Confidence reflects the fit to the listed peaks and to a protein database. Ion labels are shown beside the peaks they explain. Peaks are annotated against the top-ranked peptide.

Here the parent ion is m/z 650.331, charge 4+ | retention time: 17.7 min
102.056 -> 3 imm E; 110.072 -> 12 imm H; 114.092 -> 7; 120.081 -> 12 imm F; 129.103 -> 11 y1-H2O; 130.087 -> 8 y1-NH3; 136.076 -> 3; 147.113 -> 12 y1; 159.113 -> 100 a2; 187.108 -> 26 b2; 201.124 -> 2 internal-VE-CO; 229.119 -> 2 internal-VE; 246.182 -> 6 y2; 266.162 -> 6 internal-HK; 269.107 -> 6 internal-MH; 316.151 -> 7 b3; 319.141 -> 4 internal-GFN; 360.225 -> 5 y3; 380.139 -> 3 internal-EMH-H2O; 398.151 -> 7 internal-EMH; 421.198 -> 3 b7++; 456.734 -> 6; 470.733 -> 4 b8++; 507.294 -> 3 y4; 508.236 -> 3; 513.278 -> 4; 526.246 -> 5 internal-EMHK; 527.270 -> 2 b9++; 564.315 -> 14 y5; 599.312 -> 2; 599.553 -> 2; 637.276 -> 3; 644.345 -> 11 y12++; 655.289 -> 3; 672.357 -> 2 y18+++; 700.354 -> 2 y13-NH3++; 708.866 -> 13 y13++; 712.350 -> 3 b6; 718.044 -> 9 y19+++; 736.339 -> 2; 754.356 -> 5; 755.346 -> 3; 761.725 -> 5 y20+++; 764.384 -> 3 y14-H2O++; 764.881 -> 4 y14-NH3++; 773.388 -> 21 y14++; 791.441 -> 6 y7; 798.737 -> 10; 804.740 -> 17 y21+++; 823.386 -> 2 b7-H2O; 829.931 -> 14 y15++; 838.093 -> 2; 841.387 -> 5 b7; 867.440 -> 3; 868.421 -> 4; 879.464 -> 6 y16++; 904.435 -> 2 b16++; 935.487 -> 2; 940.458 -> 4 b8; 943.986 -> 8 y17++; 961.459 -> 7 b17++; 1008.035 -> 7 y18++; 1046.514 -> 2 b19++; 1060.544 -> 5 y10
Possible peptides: {"SVEMHKEVLEEARPGDNIGFNVK": "very strong, 99%"}
Elemental formula: C112H180N32O37S
Theoretical neutral mass: 2597.2908 Da
Protein: Elongation factor 1-alpha (PF3D7_1357000, Q8I0P6)
Location: 277-299
Organism: Plasmodium falciparum
Precursor neutral mass: 2597.295 Da
Residues the ladder does not order: S1-V2, A12-R13, P14-D16

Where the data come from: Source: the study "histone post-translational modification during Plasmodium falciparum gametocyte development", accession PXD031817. The biological source of the sample is Plasmodium falciparum 3D7. Sample details: strain: 3D7; material: gametocytes; extract: acid-extracted histones, in-gel digest. The digest was prepared with trypsin. Data acquired on Q Exactive Plus.